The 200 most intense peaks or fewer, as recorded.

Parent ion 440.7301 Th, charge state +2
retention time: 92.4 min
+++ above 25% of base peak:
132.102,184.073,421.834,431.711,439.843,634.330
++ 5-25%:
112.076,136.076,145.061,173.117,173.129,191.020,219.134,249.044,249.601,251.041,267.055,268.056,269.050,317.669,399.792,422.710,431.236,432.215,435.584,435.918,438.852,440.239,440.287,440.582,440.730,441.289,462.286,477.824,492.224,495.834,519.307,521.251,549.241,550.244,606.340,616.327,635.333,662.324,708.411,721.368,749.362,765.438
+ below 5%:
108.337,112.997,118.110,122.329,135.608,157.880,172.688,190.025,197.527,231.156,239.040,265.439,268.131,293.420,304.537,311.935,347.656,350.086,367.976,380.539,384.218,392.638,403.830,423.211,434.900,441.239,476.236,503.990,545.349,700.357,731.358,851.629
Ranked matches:
  DGYRGISL	almost certain
Elemental formula: C38H61N11O13; Monoisotopic mass: 879.4450 Da; Error: +0.7 ppm; Explained intensity: 23%; Cleavages seen: 7 of 7; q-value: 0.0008; Source protein: Lysozyme C (LYZ, P61626); Location: 36-43; Precursor neutral mass: 879.446 Da; Order not shown by the fragments: none
Matched peaks:
132.102 y1
136.076 Y immonium
145.061 a2
219.134 y2
440.730 precursor++
492.224 b4
521.251 a5
545.349 y5
549.241 b5
550.244 b5 13C
662.324 b6
708.411 y6
721.368 a7
731.358 b7-H2O
749.362 b7
765.438 y7

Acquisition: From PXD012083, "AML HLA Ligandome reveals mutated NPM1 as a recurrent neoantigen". Sample species: Homo sapiens. Sample conditions: material: peripheral blood mononuclear cells; clinical group: acute myeloid leukemia; extract: HLA-bound peptides (immunoprecipitation). The peptides went into the measurement without being digested by a protease. The spectra were recorded with HCD fragmentation.